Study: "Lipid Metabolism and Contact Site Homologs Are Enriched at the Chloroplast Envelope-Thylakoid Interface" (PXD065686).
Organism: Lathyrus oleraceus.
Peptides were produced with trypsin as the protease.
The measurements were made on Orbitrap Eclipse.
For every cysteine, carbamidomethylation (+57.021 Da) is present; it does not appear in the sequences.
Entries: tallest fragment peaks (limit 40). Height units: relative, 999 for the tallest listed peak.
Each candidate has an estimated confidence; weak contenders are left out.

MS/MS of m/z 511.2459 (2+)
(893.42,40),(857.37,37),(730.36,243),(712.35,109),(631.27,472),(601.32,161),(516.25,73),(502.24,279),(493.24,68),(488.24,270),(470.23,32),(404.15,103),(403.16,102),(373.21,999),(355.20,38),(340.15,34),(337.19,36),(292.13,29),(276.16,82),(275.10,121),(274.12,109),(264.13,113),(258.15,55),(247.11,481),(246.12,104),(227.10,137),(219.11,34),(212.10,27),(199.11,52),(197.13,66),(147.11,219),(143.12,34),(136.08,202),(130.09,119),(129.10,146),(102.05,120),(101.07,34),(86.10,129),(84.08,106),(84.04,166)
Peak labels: {"84.04": "imm. E-18", "84.08": "imm. K-17", "86.10": "imm. L/I", "101.07": "a1", "102.05": "imm. E", "129.10": "y1-18", "130.09": "y1-17", "136.08": "imm. Y", "147.11": "y1", "199.11": "int PE-28", "227.10": "int PE", "258.15": "y2-18", "264.13": "a2", "274.12": "b2-18", "275.10": "b2-17", "276.16": "y2", "292.13": "b2", "355.20": "y3-18", "373.21": "y3", "403.16": "b3-18", "404.15": "b3-17", "470.23": "y4-18", "488.24": "y4", "502.24": "p-18(2+)", "516.25": "b4-18", "601.32": "y5", "631.27": "b5-18", "712.35": "y6-18", "730.36": "y6", "857.37": "b7-18", "893.42": "y7"}
Peptide: QYEIDPEK
Estimated probability: 99%
Mods: none
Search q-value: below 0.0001
Protein: Uncharacterized protein (KIW84_054628, A0A9D4WTL2)
Position in protein: 51-58
Taxon: Pisum sativum